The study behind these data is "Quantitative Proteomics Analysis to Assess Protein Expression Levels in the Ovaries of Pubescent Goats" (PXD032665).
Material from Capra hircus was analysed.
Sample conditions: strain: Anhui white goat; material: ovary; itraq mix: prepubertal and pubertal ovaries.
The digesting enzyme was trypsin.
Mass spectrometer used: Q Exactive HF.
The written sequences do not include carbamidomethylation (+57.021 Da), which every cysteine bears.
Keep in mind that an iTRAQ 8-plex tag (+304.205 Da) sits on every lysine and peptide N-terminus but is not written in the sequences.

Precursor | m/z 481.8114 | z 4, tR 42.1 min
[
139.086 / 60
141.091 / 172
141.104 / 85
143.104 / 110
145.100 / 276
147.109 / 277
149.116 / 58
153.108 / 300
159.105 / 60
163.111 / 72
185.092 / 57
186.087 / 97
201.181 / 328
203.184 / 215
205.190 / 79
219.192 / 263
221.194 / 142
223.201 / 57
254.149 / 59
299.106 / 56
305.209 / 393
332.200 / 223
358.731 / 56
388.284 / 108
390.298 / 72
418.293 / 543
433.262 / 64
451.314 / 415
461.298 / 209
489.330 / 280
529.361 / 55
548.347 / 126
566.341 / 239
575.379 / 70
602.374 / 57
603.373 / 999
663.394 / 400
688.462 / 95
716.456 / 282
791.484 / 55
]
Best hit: IANLLKPDK 99%
PTMs: only the fixed ones
Precursor mass error: -6.2 ppm
Bonds covered: 8 of 8
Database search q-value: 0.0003
Neutral mass: 1923.216 Da
Residues whose order the peaks leave open: none
Annotated peaks:
[
139.086 / 60 = unknown
141.091 / 172 = unknown
141.104 / 85 = unknown
143.104 / 110 = unknown
145.100 / 276 = unknown
147.109 / 277 = unknown
149.116 / 58 = unknown
153.108 / 300 = unknown
159.105 / 60 = unknown
163.111 / 72 = unknown
185.092 / 57 = unknown
186.087 / 97 = int. AN
201.181 / 328 = unknown
203.184 / 215 = unknown
205.190 / 79 = unknown
219.192 / 263 = unknown
221.194 / 142 = unknown
223.201 / 57 = unknown
254.149 / 59 = unknown
299.106 / 56 = unknown
305.209 / 393 = intact tag
332.200 / 223 = y3++
358.731 / 56 = unknown
388.284 / 108 = unknown
390.298 / 72 = a1
418.293 / 543 = b1
433.262 / 64 = unknown
451.314 / 415 = y1
461.298 / 209 = unknown
489.330 / 280 = b2
529.361 / 55 = unknown
548.347 / 126 = y4++
566.341 / 239 = y2
575.379 / 70 = a3
602.374 / 57 = unknown
603.373 / 999 = b3
663.394 / 400 = y3
688.462 / 95 = a4
716.456 / 282 = b4
791.484 / 55 = unknown
]